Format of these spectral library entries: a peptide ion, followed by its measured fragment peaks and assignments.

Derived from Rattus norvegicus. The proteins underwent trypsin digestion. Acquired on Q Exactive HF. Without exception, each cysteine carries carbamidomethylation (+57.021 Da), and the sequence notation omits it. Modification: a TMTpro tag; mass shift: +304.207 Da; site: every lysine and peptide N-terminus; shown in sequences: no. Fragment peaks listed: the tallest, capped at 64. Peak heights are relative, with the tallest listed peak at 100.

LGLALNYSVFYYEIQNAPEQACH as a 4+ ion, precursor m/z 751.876
110.071	4	immonium H
120.081	15	immonium F
136.076	49	immonium Y
156.077	12	y1
227.103	4	internal PE
228.134	7	internal LN
250.118	4	internal NY-CO
278.114	4	internal NY
283.144	7	internal FY-CO
293.113	9	internal YE
298.097	3	y2-H2O
299.139	7	internal YY-CO
311.139	7	internal FY
316.108	11	y2
327.135	5	internal YY
334.176	3	internal SVF
347.135	8	?
348.257	6	?
355.161	8	internal PEQ
387.145	7	y3
418.299	7	b1
426.198	5	internal APEQ
451.320	8	?
456.176	6	internal YYE
474.204	3	internal FYY
475.320	12	b2
498.176	5	y4-NH3
515.203	5	y4
560.409	5	a3
564.404	4	?
586.229	7	internal PEQAC
588.404	39	b3
603.243	7	internal FYYE
631.447	3	a4
644.246	5	y5
659.442	100	b4
662.421	3	?
677.488	3	?
741.298	74	y6
772.525	45	b5
812.335	16	y7
844.474	4	?
886.568	42	b6
909.353	4	y8-NH3
926.378	16	y8
1036.427	4	y9-H2O
1037.411	13	y9-NH3
1049.632	20	b7
1053.556	4	?
1054.439	4	y9
1101.629	7	?
1118.651	26	b8-H2O
1134.596	3	?
1136.666	9	b8
1167.521	6	y10
1190.719	3	?
1200.696	4	?
1217.718	19	b9-H2O
1235.733	6	b9
1248.683	4	?
1296.563	3	y11
1365.777	5	b10-NH3
1382.801	6	b10
2254.238	5	?
ID confidence: 99%

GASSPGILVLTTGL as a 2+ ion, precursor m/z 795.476
110.071	2	?
120.081	5	?
136.076	6	?
155.081	3	internal PG
159.076	3	internal AS
175.108	3	internal TT-CO
183.149	1	?
185.092	5	internal SP
185.165	4	internal LV-CO
189.123	3	y2
197.128	2	internal LT-H2O
203.103	5	internal TT
213.160	5	internal LV
215.139	3	internal LT
230.170	2	?
240.171	5	?
242.114	2	internal SPG
268.165	4	internal PGI
290.171	5	y3
296.197	3	?
298.176	2	?
305.215	2	cleaved tag
329.182	1	?
343.693	2	?
348.257	13	?
352.698	1	?
355.198	4	internal SPGI
362.236	2	b1
366.267	3	?
373.208	2	y4-H2O
381.250	3	internal PGIL
391.219	2	y4
399.260	5	?
406.261	1	?
428.746	2	?
433.273	5	b2
451.320	6	?
468.281	2	?
485.288	5	?
498.329	2	?
520.305	6	b3
564.404	2	?
579.342	2	a4
589.326	14	b4-H2O
607.337	27	b4
634.374	2	?
724.435	2	?
743.399	1	b6-H2O
760.410	2	?
761.411	75	b6
810.479	2	?
828.490	2	?
836.430	9	?
846.500	20	a7
861.495	1	?
873.493	2	?
874.495	100	b7
959.585	6	a8
971.502	1	?
987.579	66	b8
999.495	3	?
1058.654	5	a9
1086.648	23	b9
1199.733	4	b10
ID confidence: 99%

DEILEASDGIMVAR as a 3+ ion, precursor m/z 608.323
110.071	28	?
120.081	20	?
136.076	14	?
158.092	5	y1-NH3
169.133	8	?
175.119	23	y1
197.128	6	?
212.103	10	?
230.170	8	?
233.180	6	?
243.134	10	internal EI
246.156	8	y2
276.167	6	?
305.215	17	cleaved tag
313.151	6	?
323.225	29	?
345.225	9	y3
348.257	7	?
388.288	9	?
418.299	8	?
420.241	10	b1
440.283	14	?
451.320	24	?
475.321	6	?
476.264	32	y4
502.263	6	?
521.289	6	a2
541.262	6	?
548.247	13	?
549.284	59	b2
552.367	6	?
581.362	6	?
589.294	10	?
589.347	8	y5
606.377	5	?
634.373	13	a3
646.370	59	y6
661.330	8	?
662.369	100	b3
688.362	12	?
761.397	28	y7
775.455	41	b4
848.429	46	y8
872.495	6	?
880.438	9	?
900.579	33	?
901.455	5	y9-H2O
903.458	5	?
904.499	13	b5
919.466	36	y9
1030.497	10	y10-H2O
1040.674	8	?
1048.508	23	y10
1068.670	63	?
1148.656	6	?
1251.815	8	?
1271.660	5	?
1278.806	25	?
1279.701	7	?
1350.847	32	?
1400.704	6	?
1408.662	17	?
1421.883	29	?
1568.795	26	?
ID confidence: 99%